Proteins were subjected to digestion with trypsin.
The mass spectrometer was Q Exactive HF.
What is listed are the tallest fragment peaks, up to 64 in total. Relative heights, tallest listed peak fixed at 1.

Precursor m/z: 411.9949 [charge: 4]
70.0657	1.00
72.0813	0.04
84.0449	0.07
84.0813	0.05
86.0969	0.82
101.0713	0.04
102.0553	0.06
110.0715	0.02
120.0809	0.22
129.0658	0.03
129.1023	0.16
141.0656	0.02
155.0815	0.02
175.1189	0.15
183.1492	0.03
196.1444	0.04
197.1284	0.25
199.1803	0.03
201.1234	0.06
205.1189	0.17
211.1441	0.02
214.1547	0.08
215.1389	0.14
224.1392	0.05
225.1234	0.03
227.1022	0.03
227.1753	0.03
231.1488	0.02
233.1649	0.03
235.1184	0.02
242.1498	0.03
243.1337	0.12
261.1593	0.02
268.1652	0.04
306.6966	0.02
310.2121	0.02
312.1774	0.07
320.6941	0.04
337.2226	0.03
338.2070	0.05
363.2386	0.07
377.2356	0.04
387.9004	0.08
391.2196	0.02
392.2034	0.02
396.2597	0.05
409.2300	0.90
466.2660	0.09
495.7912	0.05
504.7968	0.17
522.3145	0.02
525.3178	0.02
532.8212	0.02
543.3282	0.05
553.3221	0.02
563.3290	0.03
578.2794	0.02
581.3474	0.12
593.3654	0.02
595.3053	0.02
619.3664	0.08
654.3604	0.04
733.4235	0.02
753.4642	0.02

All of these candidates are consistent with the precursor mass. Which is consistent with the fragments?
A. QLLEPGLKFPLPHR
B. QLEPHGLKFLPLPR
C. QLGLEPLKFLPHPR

A - QLLEPGLKFPLPHR. The b and y ion matches total 10 for A, 2 for B and 5 for C.

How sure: 99%
Peak annotations: 70.07: imm P | 84.04: imm E-H2O | 84.08: imm K-NH3 | 86.10: imm L/I | 101.07: a1 | 102.06: imm E | 110.07: imm H | 120.08: imm F | 155.08: internal PG | 175.12: y1 | 183.15: internal PL-CO | 199.18: internal LL-CO | 205.12: y3++ | 211.14: internal PL | 214.15: a2 | 215.14: internal LE-CO | 224.14: b2-H2O | 225.12: b2-NH3 | 227.10: internal EP | 227.18: internal LL | 235.12: internal PH | 242.15: b2 | 243.13: internal LE | 268.17: internal PGL | 312.18: y2 | 337.22: b3-H2O | 338.21: b3-NH3 | 387.90: y10+++ | 391.22: y3-H2O | 392.20: y3-NH3 | 396.26: internal PGLK | 409.23: y3 | 466.27: b4-H2O | 504.80: b9-H2O++ | 522.31: y4 | 532.82: y9++ | 543.33: internal PGLKF | 553.32: b10-H2O++ | 581.35: y10++ | 619.37: y5 | 733.42: b7-H2O